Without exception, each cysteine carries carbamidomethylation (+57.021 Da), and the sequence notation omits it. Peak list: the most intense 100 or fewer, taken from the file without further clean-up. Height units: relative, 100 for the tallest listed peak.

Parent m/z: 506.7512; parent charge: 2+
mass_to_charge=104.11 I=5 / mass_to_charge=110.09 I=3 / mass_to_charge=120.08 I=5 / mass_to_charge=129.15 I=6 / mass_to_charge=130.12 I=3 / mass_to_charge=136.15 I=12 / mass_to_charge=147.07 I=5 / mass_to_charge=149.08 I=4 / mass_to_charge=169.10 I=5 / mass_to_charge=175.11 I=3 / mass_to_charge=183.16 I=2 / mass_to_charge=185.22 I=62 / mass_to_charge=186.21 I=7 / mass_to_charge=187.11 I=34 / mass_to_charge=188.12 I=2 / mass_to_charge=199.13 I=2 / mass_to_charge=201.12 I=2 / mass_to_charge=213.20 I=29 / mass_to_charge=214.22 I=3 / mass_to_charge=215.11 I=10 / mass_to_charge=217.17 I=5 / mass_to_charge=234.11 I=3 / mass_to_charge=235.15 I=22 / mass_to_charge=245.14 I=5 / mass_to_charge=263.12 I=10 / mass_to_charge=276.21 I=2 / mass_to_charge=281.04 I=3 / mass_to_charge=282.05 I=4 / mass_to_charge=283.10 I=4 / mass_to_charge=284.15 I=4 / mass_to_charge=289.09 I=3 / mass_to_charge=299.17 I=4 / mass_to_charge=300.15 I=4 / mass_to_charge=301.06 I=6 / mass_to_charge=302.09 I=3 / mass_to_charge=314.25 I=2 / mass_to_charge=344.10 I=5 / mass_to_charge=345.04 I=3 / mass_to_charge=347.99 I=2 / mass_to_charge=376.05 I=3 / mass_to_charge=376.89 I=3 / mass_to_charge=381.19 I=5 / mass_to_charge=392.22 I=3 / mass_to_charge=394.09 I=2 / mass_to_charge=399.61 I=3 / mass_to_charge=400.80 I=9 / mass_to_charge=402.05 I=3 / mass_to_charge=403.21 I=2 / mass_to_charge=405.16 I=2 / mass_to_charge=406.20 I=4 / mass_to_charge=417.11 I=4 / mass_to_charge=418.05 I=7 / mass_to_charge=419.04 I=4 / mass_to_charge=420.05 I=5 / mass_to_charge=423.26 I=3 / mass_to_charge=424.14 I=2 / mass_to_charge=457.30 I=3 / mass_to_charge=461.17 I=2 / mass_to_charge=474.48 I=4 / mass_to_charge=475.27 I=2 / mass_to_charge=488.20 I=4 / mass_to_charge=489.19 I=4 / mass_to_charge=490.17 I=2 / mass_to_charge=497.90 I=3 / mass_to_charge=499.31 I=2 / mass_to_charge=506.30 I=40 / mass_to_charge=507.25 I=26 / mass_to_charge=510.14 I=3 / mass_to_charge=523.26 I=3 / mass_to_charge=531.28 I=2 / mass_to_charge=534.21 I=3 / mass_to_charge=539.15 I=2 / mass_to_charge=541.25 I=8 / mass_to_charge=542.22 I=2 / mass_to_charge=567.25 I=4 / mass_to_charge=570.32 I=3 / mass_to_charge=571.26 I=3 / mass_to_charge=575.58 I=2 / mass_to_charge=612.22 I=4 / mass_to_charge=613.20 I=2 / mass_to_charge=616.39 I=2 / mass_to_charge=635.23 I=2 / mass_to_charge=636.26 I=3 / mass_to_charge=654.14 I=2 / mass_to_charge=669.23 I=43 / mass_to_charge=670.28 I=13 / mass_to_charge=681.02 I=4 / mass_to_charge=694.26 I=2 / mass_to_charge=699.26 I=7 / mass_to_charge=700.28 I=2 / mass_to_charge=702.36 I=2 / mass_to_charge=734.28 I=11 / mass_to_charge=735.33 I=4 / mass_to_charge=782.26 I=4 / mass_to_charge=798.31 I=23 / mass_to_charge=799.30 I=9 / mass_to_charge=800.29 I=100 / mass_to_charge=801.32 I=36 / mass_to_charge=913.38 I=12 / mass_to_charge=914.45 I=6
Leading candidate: VLMGACFSK (prob. 0.99)
Elemental formula: C44H73N11O12S2 | Error: -0.3 ppm | Share of listed intensity explained: 46% | Bonds covered: 8 of 8 | Measured neutral mass: 1011.488 Da | Stretches of unproven order: none
Fragment matches:
104.11: immonium M
120.08: immonium F
147.07: y1
185.22: a2
213.20: b2
234.11: y2
344.10: b3
381.19: y3
400.80: y7++
541.25: y4
542.22: y4 iso1
612.22: y5
669.23: y6
670.28: y6 iso1
782.26: y7-H2O
800.29: y7
801.32: y7 iso1
913.38: y8
914.45: y8 iso1

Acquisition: Taxonomy: Mus musculus. Sample details: material: foetal testis; time: embryonic day 16.5; genotype: Spocd1 HA-tagged (Spocd1HA/+); treatment: benzonase; extract: anti-HA immunoprecipitation. The protease used was trypsin. Measured on Orbitrap Fusion Lumos (HCD). Fragment m/z values are accurate only to about 0.5.